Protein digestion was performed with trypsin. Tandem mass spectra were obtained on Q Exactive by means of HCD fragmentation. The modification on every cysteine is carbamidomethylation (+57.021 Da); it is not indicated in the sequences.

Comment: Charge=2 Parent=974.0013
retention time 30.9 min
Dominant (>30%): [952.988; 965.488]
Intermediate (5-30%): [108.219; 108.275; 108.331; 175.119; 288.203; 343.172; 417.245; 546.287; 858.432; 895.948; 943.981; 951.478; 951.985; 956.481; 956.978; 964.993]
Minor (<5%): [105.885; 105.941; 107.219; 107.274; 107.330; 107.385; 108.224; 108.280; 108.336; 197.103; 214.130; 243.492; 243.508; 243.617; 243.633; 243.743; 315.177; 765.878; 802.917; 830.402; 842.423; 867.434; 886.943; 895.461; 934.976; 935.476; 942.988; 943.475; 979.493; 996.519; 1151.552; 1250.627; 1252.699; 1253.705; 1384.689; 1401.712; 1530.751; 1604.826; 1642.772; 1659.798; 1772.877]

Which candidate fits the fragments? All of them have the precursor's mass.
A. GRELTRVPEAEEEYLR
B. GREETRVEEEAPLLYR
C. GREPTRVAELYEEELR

C, namely GREPTRVAELYEEELR.

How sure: 0.99
Peak annotations: 175.119 -> y1, 197.103 -> b2-NH3, 214.130 -> b2, 288.203 -> y2, 315.177 -> a3, 343.172 -> b3, 417.245 -> y3, 546.287 -> y4, 765.878 -> b13 2+, 802.917 -> y13 2+, 830.402 -> b14 2+, 858.432 -> y14-H2O 2+, 867.434 -> y14 2+, 886.943 -> b15 2+, 951.478 -> y7, 964.993 -> precursor-H2O 2+, 965.488 -> precursor-NH3 2+, 979.493 -> b9-NH3, 996.519 -> b9, 1151.552 -> y9, 1250.627 -> y10, 1384.689 -> b12-NH3, 1401.712 -> b12, 1530.751 -> b13, 1604.826 -> y13, 1642.772 -> b14-NH3, 1659.798 -> b14, 1772.877 -> b15